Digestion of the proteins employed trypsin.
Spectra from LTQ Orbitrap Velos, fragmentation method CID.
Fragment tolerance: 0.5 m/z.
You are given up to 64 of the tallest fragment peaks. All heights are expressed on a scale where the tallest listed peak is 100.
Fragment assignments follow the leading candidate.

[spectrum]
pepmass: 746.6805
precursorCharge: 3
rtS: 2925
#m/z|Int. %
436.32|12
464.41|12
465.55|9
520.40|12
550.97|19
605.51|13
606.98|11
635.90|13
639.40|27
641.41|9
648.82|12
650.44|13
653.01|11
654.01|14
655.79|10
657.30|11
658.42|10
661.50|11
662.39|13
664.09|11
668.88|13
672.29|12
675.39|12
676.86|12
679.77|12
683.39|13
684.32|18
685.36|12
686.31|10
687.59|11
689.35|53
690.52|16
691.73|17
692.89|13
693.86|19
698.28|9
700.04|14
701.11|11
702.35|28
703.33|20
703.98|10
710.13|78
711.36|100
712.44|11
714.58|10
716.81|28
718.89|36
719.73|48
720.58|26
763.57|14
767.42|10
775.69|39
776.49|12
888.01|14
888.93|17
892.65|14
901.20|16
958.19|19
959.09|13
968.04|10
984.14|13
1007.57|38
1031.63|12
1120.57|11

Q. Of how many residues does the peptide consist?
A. 19 residues in total.

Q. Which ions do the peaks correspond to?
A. {"y4+": 520.40, "y5+": 763.57, "y6+": 892.65, "y7+": 1007.57, "y8+": 1120.57, "y11++": 683.39, "y13++": 775.69, "y15++": 888.01, "y18+++": 710.13, "b4+": 464.41, "b6+": 689.35, "b10+": 1031.63, "b6+ isotope": 690.52}

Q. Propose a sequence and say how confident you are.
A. (-17.03)-QRPVPQPSSASLDEY(+79.97)TLMR
How sure: confident
Next best: none